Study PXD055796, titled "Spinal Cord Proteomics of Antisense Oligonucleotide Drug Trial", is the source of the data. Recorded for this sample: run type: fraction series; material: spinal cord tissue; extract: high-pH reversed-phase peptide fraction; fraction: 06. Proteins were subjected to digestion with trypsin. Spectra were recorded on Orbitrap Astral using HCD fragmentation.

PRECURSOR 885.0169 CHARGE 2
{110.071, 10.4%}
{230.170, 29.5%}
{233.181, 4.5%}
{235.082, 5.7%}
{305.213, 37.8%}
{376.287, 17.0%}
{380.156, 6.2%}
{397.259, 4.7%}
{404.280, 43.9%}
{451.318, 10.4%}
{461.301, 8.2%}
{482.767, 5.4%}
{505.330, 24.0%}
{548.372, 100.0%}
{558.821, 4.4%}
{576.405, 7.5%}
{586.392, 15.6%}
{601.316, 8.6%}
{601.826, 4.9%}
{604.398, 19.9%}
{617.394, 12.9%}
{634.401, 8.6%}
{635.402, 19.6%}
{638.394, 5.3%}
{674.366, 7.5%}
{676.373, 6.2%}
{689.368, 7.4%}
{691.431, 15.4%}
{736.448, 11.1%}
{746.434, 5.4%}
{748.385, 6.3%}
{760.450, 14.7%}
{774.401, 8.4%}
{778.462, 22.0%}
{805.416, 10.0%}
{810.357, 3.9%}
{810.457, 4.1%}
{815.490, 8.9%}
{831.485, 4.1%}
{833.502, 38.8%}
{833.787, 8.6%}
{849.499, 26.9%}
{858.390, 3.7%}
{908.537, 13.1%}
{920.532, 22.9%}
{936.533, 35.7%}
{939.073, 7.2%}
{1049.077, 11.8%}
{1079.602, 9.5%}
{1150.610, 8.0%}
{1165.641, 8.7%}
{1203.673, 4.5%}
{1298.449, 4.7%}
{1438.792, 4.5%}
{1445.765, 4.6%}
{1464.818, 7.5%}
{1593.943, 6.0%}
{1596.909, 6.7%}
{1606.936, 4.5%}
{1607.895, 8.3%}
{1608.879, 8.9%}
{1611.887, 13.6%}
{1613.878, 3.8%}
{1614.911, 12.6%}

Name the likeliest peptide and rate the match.
- (+304.21)-VTVSSASPTSPK(+304.21), 0.99

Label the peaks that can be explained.
cleaved tag at 305.213 | a1+ at 376.287 | b1+ at 404.280 | y1+ at 451.318 | b2+ at 505.330 | y2+ at 548.372 | a3+ at 576.405 | b3-H2O+ at 586.392 | b3+ at 604.398 | y3-H2O+ at 617.394 | y3+ at 635.402 | y11-H2O++ at 674.366 | b4+ at 691.431 | y4+ at 736.448 | b5-H2O+ at 760.450 | b5+ at 778.462 | y5-H2O+ at 815.490 | b6-H2O+ at 831.485 | y5+ at 833.502 | b6+ at 849.499 | a7+ at 908.537 | y6+ at 920.532 | b7+ at 936.533 | y9+ at 1165.641